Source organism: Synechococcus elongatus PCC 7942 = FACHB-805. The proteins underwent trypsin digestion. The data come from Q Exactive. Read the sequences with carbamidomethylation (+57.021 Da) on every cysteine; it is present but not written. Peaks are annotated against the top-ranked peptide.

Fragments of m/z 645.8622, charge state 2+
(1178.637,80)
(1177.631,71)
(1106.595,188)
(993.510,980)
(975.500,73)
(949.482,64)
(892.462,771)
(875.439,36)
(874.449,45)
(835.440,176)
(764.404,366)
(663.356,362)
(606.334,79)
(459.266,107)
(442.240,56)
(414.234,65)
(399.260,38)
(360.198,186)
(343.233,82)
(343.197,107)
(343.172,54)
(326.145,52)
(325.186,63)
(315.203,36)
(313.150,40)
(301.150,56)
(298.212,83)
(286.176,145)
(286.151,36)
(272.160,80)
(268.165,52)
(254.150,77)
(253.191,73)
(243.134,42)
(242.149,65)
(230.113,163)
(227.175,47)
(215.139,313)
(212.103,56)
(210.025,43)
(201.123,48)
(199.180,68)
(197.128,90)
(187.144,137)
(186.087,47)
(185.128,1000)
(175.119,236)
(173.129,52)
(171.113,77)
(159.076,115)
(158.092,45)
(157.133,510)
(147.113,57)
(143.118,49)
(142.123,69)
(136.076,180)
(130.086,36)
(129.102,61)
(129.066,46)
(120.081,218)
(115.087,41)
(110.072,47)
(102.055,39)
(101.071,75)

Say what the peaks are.
101.071 -> immonium Q, 120.081 -> immonium F, 129.066 -> internal GA, 157.133 -> a_2, 158.092 -> y_1-NH3, 159.076 -> internal TG, 175.119 -> y_1, 185.128 -> b_2, 186.087 -> internal GQ, 187.144 -> internal IT-CO, 197.128 -> internal IT-H2O, 212.103 -> internal TGA-H2O, 215.139 -> internal IT, 230.113 -> internal TGA, 254.150 -> internal ITG-H2O, 268.165 -> internal AIT-H2O, 272.160 -> internal ITG, 286.151 -> y_2-NH3, 286.176 -> internal AIT, 298.212 -> b_3, 343.172 -> y_3-NH3, 343.197 -> internal AITG, 360.198 -> y_3, 399.260 -> b_4, 442.240 -> y_4-NH3, 459.266 -> y_4, 606.334 -> y_5, 663.356 -> y_6, 764.404 -> y_7, 835.440 -> y_8, 874.449 -> y_9-H2O, 875.439 -> y_9-NH3, 892.462 -> y_9, 975.500 -> y_10-H2O, 993.510 -> y_10, 1106.595 -> y_11, 1177.631 -> y_12, 1178.637 -> y_12 M+1

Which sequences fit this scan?
IAITGATGFVGQR
Posterior probability: 0.99

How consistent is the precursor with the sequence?
m/z (calc) = 645.8619; error = +0.5 ppm.

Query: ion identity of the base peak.
m/z 185.128 represents b_2, namely the first 2 residues (IA), charge 1+.

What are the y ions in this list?
y1, y3, y4, y5, y6, y7, y8, y9, y10, y11 and y12.